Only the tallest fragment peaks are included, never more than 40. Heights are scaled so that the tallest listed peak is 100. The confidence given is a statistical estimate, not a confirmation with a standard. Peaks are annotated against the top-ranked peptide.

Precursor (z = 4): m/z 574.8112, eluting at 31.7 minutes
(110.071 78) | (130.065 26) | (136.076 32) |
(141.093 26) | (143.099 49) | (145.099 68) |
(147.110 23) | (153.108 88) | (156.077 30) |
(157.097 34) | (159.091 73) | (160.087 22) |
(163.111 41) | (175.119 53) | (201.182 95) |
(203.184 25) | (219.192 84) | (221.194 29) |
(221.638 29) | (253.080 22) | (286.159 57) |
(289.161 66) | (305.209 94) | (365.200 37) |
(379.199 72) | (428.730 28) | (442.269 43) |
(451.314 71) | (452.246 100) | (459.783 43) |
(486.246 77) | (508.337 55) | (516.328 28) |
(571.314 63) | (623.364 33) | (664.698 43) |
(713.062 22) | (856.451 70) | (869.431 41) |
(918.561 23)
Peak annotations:
y(1) 175.119
y(2) 289.161
y(7)++ 428.730
b(1) 452.246
y(7) 856.451
Candidate: [+304.2054]-M[+15.9949]PSGSLDK[+304.2054]PLIEDNR, probability 90%
Chemical formula: C84[13C]14H166N26[15N]2O32S; Calculated monoisotopic mass: 2295.2354 Da; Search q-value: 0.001; From protein: Putative filamin-A isoform X4 (C7M84_021889, A0A3R7Q393); Organism: Penaeus vannamei; Observed mass: 2295.216 Da; Residues whose order the peaks leave open: P2-K8, P9-D13

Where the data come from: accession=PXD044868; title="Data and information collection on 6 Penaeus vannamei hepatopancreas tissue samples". The biological material was derived from Penaeus vannamei. Recorded for this sample: material: hepatopancreas; treatment: white spot syndrome virus infection; time: 12 h post infection. Proteins were cut into peptides with trypsin. MS/MS acquired on Q Exactive HF.